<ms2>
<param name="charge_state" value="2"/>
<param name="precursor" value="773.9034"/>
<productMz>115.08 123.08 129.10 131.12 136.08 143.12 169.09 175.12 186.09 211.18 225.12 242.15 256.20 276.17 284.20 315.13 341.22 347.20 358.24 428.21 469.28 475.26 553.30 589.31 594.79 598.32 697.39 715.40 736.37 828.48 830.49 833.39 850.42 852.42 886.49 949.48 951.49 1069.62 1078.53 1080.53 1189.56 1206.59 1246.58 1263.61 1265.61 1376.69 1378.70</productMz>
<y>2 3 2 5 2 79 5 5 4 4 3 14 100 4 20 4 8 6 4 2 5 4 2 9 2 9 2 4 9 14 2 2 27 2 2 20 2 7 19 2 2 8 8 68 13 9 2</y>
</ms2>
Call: (cam)-LLGQEVNFNQATR - 0.85
Precursor mass error: +1.5 ppm
Explained intensity: 82%
Bonds covered: 12 of 12
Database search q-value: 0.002
Measured neutral mass: 1545.792 Da
Assignments: a1 at 143.12 | y1 at 175.12 | int(GQ) at 186.09 | a2 at 256.20 | y2 at 276.17 | b2 at 284.20 | int(GQE) at 315.13 | b3 at 341.22 | y3 at 347.20 | int(LGQE) at 428.21 | b4 at 469.28 | y4 at 475.26 | y5 at 589.31 | y10-H2O++ at 594.79 | b5 at 598.32 | b6 at 697.39 | y6 at 736.37 | y7-NH3 at 833.39 | y7 at 850.42 | y8 at 949.48 | y9 at 1078.53 | y10-NH3 at 1189.56 | y10 at 1206.59 | y11-NH3 at 1246.58 | y11 at 1263.61 | y12 at 1376.69

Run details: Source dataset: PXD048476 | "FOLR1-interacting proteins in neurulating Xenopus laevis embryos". The sample was prepared from Xenopus laevis. Enzyme: trypsin. Spectra were acquired on Q Exactive.